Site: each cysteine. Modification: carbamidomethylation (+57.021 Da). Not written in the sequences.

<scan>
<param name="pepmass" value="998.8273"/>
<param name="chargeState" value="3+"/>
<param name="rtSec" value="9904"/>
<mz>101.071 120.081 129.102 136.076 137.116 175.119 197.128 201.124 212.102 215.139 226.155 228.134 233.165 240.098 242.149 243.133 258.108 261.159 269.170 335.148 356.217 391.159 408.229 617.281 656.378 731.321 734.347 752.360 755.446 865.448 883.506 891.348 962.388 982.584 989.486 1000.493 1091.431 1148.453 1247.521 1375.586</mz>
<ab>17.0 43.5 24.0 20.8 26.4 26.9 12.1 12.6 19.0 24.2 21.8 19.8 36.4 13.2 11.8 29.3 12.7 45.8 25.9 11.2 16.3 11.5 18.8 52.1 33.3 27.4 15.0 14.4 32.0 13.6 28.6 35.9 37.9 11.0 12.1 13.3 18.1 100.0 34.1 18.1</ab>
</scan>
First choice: IFFAGDTIPKSPFVVQVGEACNPNACR
P(correct): 99%
Not ruled out: none
Modifications: only the fixed ones
Calculated mass: 2993.4528 Da
Mass error: +2.4 ppm
Share of listed intensity explained: 74%
Source protein: Filamin-B (FLNB, O75369)
Protein positions: 430-456
Species: Homo sapiens
Observed mass: 2993.460 Da
Matched peaks:
175.119: y1 +R
335.148: y2 +C
617.281: y5 +PNA
731.321: y6 +N
891.348: y7 +C
962.388: y8 +A
1091.431: y9 +E
1148.453: y10 +G
1247.521: y11 +V
1375.586: y12 +Q
261.159: b2 +IF
408.229: b3 +F
752.360: b7
865.448: b8 +I
734.347: b7-H2O
233.165: a2
197.128: TI-H2O internal
212.102: NP internal
215.139: TI internal
226.155: PK internal
228.134: VQ internal
240.098: GEA-H2O internal
258.108: GEA internal
391.159: FAGD internal
656.378: PKSPFV internal
101.071: Q immonium
120.081: F immonium

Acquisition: Organism(s): Homo sapiens. Recorded for this sample: material: breast tumour tissue (FFPE) spiked with super-SILAC mix. Proteins were proteolysed with trypsin. Precursor fragmentation: HCD.